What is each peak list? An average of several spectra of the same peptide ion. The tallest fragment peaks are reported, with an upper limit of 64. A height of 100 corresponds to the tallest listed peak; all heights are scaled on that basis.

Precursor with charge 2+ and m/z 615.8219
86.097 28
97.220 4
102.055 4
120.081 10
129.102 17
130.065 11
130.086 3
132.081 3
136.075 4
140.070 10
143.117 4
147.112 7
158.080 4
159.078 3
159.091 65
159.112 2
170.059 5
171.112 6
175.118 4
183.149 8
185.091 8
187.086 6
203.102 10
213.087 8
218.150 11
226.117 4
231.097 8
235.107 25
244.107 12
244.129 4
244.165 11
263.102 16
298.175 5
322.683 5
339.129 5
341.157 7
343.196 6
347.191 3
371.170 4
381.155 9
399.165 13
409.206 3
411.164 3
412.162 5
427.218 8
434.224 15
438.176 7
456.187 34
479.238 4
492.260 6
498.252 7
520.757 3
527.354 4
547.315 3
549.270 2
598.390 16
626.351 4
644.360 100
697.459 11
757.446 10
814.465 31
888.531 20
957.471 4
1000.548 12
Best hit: ETWGLPLSEAK
Est. probability: 99%
Modified residues: none | Share of listed intensity explained: 63% | Bond coverage: 8 of 10 | Protein: Putative glycosyltransferase WbbK (wbbK, P37751) | Position in protein: 284-294 | Protein's organism: Escherichia coli | Order taken from the database: E1-T2, P6-L7
Marked peaks:
ion	m/z
y6	644.360
imm. W	159.091
b4-H2O	456.187
y8	814.465
imm. L/I	86.097
y1-H2O	129.102
y4	434.224
b3-H2O	399.165
int WG	244.107
y9	1000.548
y2	218.150
a2	203.102
y7	757.446
b2-H2O	213.087
int PLSE	427.218
b2	231.097
int PLSEA	498.252
y1	147.112
int GL	171.112
y9-NH3^2	492.260
int PLS	298.175
y6^2	322.683
a1	102.055
y6-H2O	626.351
int GL-CO	143.117
y3	347.191
y1-NH3	130.086

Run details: Sample organism: Escherichia coli. Fragmentation: HCD.